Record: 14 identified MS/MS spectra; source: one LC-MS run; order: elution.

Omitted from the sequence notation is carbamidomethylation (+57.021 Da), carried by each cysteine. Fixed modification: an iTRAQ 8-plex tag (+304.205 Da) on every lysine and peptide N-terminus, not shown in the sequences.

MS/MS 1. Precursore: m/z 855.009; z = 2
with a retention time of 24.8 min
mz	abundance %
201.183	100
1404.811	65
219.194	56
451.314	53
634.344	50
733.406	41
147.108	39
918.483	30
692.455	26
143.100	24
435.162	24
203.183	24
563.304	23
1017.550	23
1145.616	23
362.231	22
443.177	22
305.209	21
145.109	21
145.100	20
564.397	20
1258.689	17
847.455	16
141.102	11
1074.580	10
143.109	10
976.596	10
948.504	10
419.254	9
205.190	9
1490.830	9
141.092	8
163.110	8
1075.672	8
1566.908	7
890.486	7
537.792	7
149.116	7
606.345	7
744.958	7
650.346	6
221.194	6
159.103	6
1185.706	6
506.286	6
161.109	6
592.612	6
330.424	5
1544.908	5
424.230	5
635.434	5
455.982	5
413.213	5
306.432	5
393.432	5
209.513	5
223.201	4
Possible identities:
  GGSGAVGGAVGALK [very high]
Modifications: only the fixed ones; Precursor neutral mass: 1708.003 Da
Fragment matches:
mz,ion
451.314,y1
634.344,b5
733.406,b6
918.483,b9
692.455,y4
563.304,b4
1017.550,b10
1145.616,b12
362.231,b1
305.209,tag ion
564.397,y2
1258.689,b13
847.455,b8
1074.580,b11
976.596,y8
419.254,b2
1075.672,y9
890.486,a9
606.345,a5
506.286,b3
635.434,y3

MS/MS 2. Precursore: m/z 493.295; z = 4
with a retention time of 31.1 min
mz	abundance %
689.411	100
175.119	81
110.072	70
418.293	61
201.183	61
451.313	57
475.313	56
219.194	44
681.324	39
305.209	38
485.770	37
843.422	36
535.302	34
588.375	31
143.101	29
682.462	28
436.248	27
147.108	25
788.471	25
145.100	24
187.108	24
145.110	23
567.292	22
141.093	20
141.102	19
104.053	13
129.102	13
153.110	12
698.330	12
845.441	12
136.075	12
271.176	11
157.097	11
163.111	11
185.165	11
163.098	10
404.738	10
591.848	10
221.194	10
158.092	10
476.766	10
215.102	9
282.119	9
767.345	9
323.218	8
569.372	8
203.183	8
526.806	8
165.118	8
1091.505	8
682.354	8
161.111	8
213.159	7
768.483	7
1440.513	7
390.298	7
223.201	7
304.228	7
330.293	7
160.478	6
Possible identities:
  LGVDVLVSGHTHK [very high]
Modifications: only the fixed ones; From protein: Vacuolar protein sorting-associated protein 29 (PCOR1329_LOCUS26210, A0ABN9S4X0); Precursor neutral mass: 1969.151 Da
Fragment matches:
mz,ion
689.411,b4
110.072,imm H
418.293,b1
451.313,y1
475.313,b2
305.209,tag ion
485.770,y6^2
535.302,y7^2
588.375,y2
788.471,b5
404.738,y4-18^2
591.848,y8^2
476.766,y6-18^2
282.119,internal-SGH
390.298,a1

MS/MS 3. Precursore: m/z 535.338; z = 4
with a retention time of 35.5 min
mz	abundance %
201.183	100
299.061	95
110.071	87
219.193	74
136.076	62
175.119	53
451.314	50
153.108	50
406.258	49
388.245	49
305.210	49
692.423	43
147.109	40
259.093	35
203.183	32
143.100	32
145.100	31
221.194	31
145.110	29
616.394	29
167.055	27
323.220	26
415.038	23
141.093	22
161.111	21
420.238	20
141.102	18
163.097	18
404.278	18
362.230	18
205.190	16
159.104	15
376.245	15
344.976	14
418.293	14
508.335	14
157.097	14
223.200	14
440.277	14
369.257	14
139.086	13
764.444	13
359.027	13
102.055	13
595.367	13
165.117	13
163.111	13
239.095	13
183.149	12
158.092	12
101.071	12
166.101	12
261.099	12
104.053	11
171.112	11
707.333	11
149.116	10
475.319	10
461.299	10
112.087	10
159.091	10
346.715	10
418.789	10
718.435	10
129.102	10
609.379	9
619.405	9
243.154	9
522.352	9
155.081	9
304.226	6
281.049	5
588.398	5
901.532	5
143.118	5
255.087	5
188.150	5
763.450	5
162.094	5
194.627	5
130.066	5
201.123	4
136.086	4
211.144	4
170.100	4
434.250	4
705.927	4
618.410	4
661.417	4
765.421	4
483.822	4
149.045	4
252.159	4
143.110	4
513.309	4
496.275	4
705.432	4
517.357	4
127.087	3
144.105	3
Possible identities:
  TPILGDLKPSGK [high]
Modifications: only the fixed ones; From protein: dihydroxy-acid dehydratase (PCOR1329_LOCUS78487, A0ABN9XSH3); Precursor neutral mass: 2137.323 Da
Fragment matches:
mz,ion
451.314,y1
406.258,b1
305.210,tag ion
692.423,y4
616.394,b3
508.335,y2
595.367,y3
475.319,a2
346.715,y4^2
619.405,y6^2
588.398,a3
901.532,b6
705.432,y8^2

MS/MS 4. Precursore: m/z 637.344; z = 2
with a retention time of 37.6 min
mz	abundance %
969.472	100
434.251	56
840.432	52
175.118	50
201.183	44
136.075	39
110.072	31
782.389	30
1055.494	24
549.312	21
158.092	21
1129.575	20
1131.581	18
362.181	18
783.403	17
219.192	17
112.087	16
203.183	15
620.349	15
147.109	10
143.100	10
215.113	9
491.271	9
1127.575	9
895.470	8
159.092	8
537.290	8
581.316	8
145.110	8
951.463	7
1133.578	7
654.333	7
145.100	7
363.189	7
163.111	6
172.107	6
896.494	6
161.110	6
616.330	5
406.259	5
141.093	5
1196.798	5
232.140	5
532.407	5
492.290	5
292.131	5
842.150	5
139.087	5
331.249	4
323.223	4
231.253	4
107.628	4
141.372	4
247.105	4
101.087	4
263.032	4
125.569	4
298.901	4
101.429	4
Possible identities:
  EGYAGLFGR [very high]
Modifications: only the fixed ones; From protein: Mitochondrial carrier protein (PCOR1329_LOCUS81173, A0ABN9Y2V0); Precursor neutral mass: 1272.673 Da
Fragment matches:
mz,ion
434.251,b1
840.432,y8
175.118,y1
136.075,imm Y
782.389,b5
549.312,y5
158.092,y1-17
362.181,y3-17
783.403,y7
112.087,imm R-17
620.349,y6
215.113,y2-17
491.271,b2
895.470,b6
654.333,b3
406.259,a1
232.140,y2
492.290,y4

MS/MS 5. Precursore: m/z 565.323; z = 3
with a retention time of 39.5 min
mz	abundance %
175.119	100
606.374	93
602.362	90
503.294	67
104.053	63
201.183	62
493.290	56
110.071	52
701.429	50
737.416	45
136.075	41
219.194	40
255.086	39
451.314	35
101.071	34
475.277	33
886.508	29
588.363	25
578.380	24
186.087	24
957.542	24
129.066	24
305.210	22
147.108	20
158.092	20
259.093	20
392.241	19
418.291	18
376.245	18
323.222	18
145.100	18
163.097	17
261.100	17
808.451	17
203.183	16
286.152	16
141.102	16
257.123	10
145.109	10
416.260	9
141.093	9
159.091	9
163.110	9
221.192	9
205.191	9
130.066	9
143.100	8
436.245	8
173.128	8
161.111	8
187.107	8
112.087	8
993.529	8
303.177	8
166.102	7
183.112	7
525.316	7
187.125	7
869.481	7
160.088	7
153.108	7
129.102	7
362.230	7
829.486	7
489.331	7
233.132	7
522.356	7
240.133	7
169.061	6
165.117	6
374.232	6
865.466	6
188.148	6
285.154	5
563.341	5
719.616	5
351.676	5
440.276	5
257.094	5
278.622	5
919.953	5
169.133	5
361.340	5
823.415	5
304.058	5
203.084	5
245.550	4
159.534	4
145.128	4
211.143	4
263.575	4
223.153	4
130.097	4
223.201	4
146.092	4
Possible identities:
  STLMAGQVVSLQR [very high]
Modifications: only the fixed ones; From protein: phosphogluconate dehydrogenase (NADP(+)-dependent, decarboxylating) (PCOR1329_LOCUS46304, A0ABN9UAS0); Precursor neutral mass: 1692.947 Da
Fragment matches:
mz,ion
175.119,y1
606.374,b3
602.362,y5
503.294,y4
104.053,imm M
493.290,b2
701.429,y6
737.416,b4
101.071,imm Q
475.277,b2-18
886.508,y8
588.363,b3-18
578.380,a3
186.087,internal-GQ
957.542,y9
129.066,internal-AG
305.210,tag ion
158.092,y1-17
392.241,b1
808.451,b5
286.152,y2-17
257.123,internal-AGQ
416.260,y3
187.107,internal-VS
112.087,imm R-17
993.529,b7
303.177,y2
869.481,y8-17
829.486,y7
865.466,b6
285.154,internal-GQV
203.084,internal-MA

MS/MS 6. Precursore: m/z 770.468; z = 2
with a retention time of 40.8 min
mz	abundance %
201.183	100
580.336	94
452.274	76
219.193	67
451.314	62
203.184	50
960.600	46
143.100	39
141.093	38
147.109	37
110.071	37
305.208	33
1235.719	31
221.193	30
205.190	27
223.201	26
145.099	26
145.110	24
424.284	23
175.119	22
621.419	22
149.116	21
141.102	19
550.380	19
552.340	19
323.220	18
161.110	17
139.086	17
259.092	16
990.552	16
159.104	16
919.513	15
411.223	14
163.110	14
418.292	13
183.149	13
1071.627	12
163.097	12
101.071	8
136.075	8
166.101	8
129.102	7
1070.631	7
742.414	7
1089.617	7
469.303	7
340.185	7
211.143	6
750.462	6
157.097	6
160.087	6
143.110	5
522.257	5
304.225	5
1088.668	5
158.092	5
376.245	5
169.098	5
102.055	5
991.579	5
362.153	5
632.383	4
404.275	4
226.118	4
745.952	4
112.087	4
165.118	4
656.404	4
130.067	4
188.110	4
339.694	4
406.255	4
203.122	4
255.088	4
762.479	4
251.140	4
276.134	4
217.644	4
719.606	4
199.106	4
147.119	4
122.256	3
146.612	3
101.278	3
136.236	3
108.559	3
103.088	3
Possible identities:
  FQPLEAVK [very high]
Modifications: only the fixed ones; From protein: Peridinin-chlorophyll a-binding protein (PCP, A0A2U8YM09); Precursor neutral mass: 1538.921 Da
Fragment matches:
mz,ion
580.336,b2
452.274,b1
451.314,y1
960.600,y6
305.208,tag ion
424.284,a1
621.419,y3
550.380,y2
552.340,a2
990.552,b6
919.513,b5
411.223,internal-PLEA
101.071,imm Q
1089.617,b7
340.185,internal-PLE
750.462,y4
102.055,imm E

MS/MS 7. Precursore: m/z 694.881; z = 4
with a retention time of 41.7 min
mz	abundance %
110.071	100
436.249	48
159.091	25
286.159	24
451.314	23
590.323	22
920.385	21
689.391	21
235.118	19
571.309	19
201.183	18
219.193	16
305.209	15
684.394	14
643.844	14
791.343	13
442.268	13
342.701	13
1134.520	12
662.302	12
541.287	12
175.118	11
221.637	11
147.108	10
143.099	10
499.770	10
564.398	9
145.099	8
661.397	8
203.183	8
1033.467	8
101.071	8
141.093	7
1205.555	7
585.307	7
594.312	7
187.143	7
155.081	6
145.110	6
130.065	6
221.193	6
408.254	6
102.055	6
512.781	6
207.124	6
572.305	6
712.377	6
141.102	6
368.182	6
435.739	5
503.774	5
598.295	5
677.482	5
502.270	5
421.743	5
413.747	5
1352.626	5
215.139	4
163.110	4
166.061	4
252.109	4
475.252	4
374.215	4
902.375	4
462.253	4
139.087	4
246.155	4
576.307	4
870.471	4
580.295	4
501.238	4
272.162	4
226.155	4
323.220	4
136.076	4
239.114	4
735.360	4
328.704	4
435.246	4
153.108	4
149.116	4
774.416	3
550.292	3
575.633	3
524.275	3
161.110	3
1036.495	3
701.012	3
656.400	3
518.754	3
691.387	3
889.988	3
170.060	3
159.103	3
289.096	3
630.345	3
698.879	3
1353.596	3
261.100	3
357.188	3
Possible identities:
  HELWQTIQAHNHNADLLK [very high]
Modifications: only the fixed ones; Precursor neutral mass: 2775.495 Da
Fragment matches:
mz,ion
110.071,imm H
159.091,imm W
286.159,b2^2
451.314,y1
571.309,b2
305.209,tag ion
684.394,b3
442.268,b1
342.701,b3^2
541.287,b6-18^2
221.637,b1^2
499.770,b5^2
564.398,y2
101.071,imm Q
102.055,imm E
435.739,b4^2
677.482,y3
870.471,b4
774.416,y11-17^2
550.292,b6^2
656.400,a3
889.988,y13^2

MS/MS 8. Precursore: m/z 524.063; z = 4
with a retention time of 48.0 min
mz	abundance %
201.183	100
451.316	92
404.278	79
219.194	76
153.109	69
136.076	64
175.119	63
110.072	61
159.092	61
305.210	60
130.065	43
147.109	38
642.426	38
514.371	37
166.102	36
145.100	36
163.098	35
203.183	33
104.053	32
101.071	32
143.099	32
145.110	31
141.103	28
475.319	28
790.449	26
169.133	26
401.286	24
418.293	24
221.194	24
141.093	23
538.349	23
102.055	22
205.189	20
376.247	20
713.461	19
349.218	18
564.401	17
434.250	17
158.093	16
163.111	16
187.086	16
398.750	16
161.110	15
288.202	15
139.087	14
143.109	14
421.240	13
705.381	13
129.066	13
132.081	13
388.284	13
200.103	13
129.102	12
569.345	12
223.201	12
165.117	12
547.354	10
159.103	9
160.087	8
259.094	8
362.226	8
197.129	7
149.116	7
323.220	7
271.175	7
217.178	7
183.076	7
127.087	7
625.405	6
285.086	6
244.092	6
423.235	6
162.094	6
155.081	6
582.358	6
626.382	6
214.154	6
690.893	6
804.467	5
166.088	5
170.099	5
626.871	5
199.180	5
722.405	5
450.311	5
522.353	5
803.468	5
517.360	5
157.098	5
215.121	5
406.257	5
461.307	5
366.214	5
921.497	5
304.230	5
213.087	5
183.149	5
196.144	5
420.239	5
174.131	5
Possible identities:
  VWDKNEAQILLR [very high]
Modifications: only the fixed ones; From protein: DNA topoisomerase (PCOR1329_LOCUS33758, A0ABN9SYD0); Precursor neutral mass: 2092.223 Da
Fragment matches:
mz,ion
404.278,b1
175.119,y1
159.092,imm W
305.210,tag ion
642.426,y5
514.371,y4
101.071,imm Q
790.449,b8^2
401.286,y3
102.055,imm E
713.461,y6
158.093,y1-17
288.202,y2
705.381,b3
569.345,b4^2
271.175,y2-17
625.405,y5-17
690.893,b6^2

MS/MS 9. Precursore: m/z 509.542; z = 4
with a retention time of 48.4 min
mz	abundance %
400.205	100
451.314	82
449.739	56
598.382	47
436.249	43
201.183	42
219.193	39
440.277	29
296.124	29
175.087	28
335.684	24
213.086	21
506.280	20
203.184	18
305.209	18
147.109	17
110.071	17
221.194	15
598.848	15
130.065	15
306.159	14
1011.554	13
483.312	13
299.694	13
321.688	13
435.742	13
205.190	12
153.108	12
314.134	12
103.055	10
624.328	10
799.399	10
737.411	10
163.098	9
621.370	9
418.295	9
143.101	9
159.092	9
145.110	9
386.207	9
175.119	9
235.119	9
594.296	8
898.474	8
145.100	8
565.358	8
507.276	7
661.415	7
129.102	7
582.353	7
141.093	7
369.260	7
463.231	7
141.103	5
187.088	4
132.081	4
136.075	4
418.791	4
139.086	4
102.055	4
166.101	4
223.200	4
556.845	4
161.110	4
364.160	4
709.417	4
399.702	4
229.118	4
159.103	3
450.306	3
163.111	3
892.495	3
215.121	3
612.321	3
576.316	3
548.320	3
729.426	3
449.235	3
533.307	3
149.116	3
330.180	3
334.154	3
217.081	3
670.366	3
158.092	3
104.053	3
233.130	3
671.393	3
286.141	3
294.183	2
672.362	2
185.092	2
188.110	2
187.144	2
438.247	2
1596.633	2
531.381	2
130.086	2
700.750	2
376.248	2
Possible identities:
  MPHEVLPDTIFK [very high]
Modifications: only the fixed ones; Precursor neutral mass: 2034.139 Da
Fragment matches:
mz,ion
400.205,b4^2
451.314,y1
449.739,b5^2
598.382,y2
436.249,b1
296.124,internal-PDT-18
335.684,b3^2
506.280,b6^2
305.209,tag ion
110.071,imm H
1011.554,b6
299.694,y2^2
314.134,internal-PDT
799.399,b4
898.474,b5
463.231,internal-PHEV
102.055,imm E
364.160,internal-PHE
612.321,b8^2
533.307,b2
670.366,b3
104.053,imm M

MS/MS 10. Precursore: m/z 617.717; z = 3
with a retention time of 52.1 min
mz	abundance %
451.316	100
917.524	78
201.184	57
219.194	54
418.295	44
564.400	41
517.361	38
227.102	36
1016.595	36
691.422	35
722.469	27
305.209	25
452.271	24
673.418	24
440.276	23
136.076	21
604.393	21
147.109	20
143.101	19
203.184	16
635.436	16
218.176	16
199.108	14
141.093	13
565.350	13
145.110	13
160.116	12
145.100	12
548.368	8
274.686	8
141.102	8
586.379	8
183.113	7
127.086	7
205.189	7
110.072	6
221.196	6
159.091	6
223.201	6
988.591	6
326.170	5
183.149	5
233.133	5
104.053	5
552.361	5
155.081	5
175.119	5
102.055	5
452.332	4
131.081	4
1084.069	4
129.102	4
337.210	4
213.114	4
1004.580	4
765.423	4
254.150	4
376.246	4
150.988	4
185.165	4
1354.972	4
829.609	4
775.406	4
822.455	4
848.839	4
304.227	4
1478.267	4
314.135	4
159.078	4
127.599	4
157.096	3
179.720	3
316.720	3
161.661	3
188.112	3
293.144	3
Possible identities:
  LVSSPEVLSAIK [very high]
Modifications: only the fixed ones; Precursor neutral mass: 1850.129 Da
Fragment matches:
mz,ion
451.316,y1
917.524,b6
418.295,b1
564.400,y2
517.361,b2
227.102,internal-PE
1016.595,b7
691.422,b4
722.469,y4
305.209,tag ion
673.418,b4-18
604.393,b3
635.436,y3
199.108,internal-PE-28
586.379,b3-18
988.591,a7
326.170,internal-PEV
102.055,imm E
314.135,internal-SPE

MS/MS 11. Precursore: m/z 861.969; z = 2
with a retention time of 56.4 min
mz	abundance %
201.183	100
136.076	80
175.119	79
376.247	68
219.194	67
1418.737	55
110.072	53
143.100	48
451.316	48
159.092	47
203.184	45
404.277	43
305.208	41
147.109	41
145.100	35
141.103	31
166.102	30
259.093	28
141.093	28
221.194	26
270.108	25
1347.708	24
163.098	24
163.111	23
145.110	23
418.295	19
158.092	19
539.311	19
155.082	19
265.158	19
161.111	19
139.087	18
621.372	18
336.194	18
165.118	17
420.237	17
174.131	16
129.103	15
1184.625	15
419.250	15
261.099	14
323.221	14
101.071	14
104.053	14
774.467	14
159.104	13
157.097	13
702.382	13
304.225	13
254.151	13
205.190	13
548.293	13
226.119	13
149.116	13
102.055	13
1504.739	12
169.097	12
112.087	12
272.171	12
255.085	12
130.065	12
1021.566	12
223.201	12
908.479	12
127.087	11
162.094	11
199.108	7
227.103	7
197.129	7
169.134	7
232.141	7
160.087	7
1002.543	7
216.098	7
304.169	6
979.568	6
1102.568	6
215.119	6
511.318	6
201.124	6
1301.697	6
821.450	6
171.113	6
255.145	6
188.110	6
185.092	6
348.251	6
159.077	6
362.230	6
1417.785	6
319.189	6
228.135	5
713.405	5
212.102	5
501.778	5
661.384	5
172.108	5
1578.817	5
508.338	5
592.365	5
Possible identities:
  AYYLSAEYLIGR [very high]
Modifications: only the fixed ones; Precursor neutral mass: 1721.923 Da
Fragment matches:
mz,ion
136.076,imm Y
175.119,y1
376.247,b1
1347.708,y11
158.092,y1-17
539.311,b2
621.372,y5
1184.625,y10
702.382,b3
102.055,imm E
112.087,imm R-17
1021.566,y9
908.479,y8
232.141,y2
1102.568,b7
511.318,a2
821.450,y7
348.251,a1

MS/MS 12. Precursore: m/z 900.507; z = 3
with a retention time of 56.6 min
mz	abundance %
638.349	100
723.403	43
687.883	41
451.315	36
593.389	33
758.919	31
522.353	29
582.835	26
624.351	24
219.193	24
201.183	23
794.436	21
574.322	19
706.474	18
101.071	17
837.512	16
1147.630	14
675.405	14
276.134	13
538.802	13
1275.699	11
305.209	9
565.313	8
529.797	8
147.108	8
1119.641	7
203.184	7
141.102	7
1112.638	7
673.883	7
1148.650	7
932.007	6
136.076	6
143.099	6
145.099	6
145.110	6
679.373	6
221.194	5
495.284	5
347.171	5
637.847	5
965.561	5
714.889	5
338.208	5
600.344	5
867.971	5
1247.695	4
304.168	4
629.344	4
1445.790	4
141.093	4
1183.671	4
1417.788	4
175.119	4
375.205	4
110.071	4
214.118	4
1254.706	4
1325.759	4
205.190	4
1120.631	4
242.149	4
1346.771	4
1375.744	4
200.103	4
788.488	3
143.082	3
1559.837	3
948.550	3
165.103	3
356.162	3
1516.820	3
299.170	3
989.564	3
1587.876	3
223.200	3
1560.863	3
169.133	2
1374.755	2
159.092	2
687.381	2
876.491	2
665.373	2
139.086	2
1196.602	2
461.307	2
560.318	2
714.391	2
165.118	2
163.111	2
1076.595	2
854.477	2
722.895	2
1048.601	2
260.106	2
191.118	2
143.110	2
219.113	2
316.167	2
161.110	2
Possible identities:
  RVDLSGGSAQVAAAFQMLAAK [very high]
Modifications: only the fixed ones; From protein: K Homology domain-containing protein (PCOR1329_LOCUS47339, A0ABN9UCL6); Precursor neutral mass: 2698.499 Da
Fragment matches:
mz,ion
638.349,b10^2
723.403,b12^2
687.883,b11^2
451.315,y1
593.389,y3
758.919,b13^2
522.353,y2
794.436,b14^2
574.322,b9^2
706.474,y4
101.071,imm Q
837.512,y5
1147.630,b9
675.405,b3
276.134,internal-FQ
538.802,b8^2
1275.699,b10
305.209,tag ion
565.313,b9-18^2
529.797,b8-18^2
1119.641,a9
1112.638,y7
932.007,b16^2
679.373,b11-17^2
495.284,b7^2
347.171,internal-AFQ
965.561,y6
714.889,b12-17^2
338.208,b3^2
867.971,b15^2
1247.695,a10
629.344,b10-18^2
1445.790,b12
1183.671,y8
214.118,internal-AAA
1254.706,y9
1325.759,y10
242.149,internal-VAA
1346.771,a11
200.103,internal-AQ
788.488,b4
143.082,internal-AA
948.550,y6-17
1516.820,b13
299.170,internal-AQV
989.564,b7
1587.876,b14
1374.755,b11
461.307,b1
714.391,b12-18^2
1076.595,b8
1048.601,a8
260.106,internal-QM
191.118,internal-AF-28
219.113,internal-AF
316.167,internal-MLA

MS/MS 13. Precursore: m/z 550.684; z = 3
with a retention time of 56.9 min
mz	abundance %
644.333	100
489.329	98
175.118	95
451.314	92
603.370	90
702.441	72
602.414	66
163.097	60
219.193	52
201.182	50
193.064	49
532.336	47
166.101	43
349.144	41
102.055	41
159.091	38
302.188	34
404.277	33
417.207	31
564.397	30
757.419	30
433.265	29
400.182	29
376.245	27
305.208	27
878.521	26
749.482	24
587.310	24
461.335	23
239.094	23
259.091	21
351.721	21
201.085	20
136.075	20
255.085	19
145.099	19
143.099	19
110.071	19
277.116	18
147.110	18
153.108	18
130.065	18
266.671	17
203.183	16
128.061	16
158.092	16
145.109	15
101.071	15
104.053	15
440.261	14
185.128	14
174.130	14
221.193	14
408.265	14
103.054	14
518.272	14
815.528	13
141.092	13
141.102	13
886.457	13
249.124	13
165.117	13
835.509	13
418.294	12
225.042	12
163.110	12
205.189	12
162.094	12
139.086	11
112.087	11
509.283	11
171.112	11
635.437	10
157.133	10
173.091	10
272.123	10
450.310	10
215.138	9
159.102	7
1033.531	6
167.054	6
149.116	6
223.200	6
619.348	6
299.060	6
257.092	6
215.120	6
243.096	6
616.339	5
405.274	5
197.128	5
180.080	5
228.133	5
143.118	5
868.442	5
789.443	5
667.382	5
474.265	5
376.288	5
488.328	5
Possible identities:
  VQAVLAEALK [very high]
Modifications: only the fixed ones; From protein: histidine kinase (PCOR1329_LOCUS56161, A0ABN9VAB5); Precursor neutral mass: 1649.030 Da
Fragment matches:
mz,ion
451.314,y1
603.370,b3
702.441,b4
532.336,b2
102.055,imm E
404.277,b1
564.397,y2
305.208,tag ion
101.071,imm Q
815.528,b5
835.509,y5
635.437,y3
376.288,a1

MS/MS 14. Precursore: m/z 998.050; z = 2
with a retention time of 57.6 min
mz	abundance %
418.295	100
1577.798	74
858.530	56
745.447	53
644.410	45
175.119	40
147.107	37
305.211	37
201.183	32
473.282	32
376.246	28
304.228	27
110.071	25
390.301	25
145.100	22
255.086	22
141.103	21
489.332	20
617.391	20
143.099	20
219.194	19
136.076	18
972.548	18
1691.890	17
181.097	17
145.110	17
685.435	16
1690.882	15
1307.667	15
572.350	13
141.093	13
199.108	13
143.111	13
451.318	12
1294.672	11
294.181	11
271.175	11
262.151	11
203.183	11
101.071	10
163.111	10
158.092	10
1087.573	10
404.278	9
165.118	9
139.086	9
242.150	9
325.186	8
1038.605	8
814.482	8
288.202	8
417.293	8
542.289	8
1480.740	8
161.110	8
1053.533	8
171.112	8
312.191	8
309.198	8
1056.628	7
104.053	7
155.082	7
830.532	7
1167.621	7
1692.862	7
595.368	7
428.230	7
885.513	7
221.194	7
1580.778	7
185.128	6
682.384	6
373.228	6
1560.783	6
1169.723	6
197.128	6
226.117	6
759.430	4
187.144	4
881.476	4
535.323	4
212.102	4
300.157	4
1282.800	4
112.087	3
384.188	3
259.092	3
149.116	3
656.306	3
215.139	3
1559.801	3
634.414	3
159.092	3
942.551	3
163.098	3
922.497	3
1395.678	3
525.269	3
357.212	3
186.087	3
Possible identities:
  LPGEGALMYDTALALR [very high]
Modifications: only the fixed ones; Precursor neutral mass: 1994.085 Da
Fragment matches:
mz,ion
418.295,b1
1577.798,y15
644.410,y6
175.119,y1
305.211,tag ion
390.301,a1
136.076,imm Y
1294.672,y12
271.175,y2-17
158.092,y1-17
242.150,internal-GAL
288.202,y2
1480.740,y14
1053.533,y9
104.053,imm M
1560.783,y15-17
759.430,y7
112.087,imm R-17
1559.801,y15-18
942.551,b7
922.497,y8
357.212,internal-TALA

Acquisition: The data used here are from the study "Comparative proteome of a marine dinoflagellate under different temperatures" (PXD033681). The sample comes from Prorocentrum donghaiense. Trizol protein extraction, reduction/alkylation, trypsin digestion, C18 desalting, iTRAQ 8-plex labelling, high-pH reversed-phase fractionation, nano-LC-MS/MS on a Q Exactive. Recorded for this sample: material: cells; medium: K medium in filtered seawater (30 psu); itraq mix: 19, 22, 25 and 28 °C, two biological replicates each. Digestion of the proteins employed trypsin. Run on Q Exactive, fragmented with HCD.